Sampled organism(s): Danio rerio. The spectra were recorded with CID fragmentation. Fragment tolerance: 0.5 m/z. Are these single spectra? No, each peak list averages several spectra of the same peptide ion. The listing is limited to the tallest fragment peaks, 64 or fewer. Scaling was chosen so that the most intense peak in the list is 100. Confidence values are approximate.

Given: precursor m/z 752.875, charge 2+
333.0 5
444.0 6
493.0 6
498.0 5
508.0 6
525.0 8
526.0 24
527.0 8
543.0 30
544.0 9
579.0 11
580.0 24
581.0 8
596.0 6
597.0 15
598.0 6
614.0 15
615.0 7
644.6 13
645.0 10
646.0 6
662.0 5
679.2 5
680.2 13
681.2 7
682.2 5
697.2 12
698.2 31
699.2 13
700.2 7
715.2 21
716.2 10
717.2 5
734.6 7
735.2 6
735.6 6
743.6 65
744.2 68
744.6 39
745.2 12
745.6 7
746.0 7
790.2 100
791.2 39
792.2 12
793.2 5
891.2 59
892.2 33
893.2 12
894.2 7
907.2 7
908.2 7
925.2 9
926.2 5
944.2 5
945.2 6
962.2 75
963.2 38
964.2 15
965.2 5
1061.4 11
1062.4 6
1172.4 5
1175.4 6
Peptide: SELNVATPISC(+57.02)GTR - 0.99
PTMs: carbamidomethylation on C11
Formula: C61H105N19O23S
Matched intensity: 68%
Bond coverage: 9 of 13
Order not shown by the fragments: S1-E2, P8-I9, G12-R14
Interpreted peaks: y7 790.2; y9 962.2; prec-H2O^2+ 743.6; y8 891.2; y7 iso1 791.2; y9 iso1 963.2; y8 iso1 892.2; b5 543.0; y5 580.0; b5-NH3 526.0; b7 715.2; b6 614.0; b6-NH3 597.0; y12^2+ 644.6; b7-H2O 697.2; y10 1061.4; b7 iso1 716.2; b5 iso1 544.0; b9 925.2; b5-NH3 iso1 527.0; y5 iso1 581.0; b5-H2O 525.0; b9-NH3 908.2; b6 iso1 615.0; b9-H2O 907.2; b6-H2O 596.0; y4 493.0; y9-NH3 945.2; b6-NH3 iso1 598.0; y11 1175.4; y10 iso1 1062.4; b4 444.0; y3 333.0; y9-H2O 944.2; b9 iso1 926.2; b11 1172.4